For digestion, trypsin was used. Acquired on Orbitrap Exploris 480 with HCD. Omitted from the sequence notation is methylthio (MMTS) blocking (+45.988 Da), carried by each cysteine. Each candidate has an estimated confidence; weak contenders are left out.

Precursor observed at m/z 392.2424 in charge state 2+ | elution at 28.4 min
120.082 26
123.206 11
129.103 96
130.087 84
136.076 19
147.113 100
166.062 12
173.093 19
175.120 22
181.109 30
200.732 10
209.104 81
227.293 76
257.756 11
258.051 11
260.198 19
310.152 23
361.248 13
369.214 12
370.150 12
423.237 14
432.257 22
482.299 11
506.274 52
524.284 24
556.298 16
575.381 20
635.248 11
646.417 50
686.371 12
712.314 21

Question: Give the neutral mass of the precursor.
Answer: First m/z − 1.00728, then × 2: 782.470 Da.

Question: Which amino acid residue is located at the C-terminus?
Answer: Lysine (K).

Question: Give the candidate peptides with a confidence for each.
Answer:
1. HATLTLK - 0.90

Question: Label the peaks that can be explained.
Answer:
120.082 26 ?
123.206 11 ?
129.103 96 y1-H2O
130.087 84 y1-NH3
136.076 19 ?
147.113 100 y1
166.062 12 ?
173.093 19 AT internal
175.120 22 ?
181.109 30 a2
200.732 10 ?
209.104 81 b2
227.293 76 ?
257.756 11 ?
258.051 11 ?
260.198 19 y2
310.152 23 b3
361.248 13 y3
369.214 12 ?
370.150 12 ?
423.237 14 b4
432.257 22 ?
482.299 11 ?
506.274 52 b5-H2O
524.284 24 b5
556.298 16 ?
575.381 20 y5
635.248 11 ?
646.417 50 y6
686.371 12 ?
712.314 21 ?

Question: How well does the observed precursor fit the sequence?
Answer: The deviation from the calculated m/z of 392.2398 is +6.6 ppm.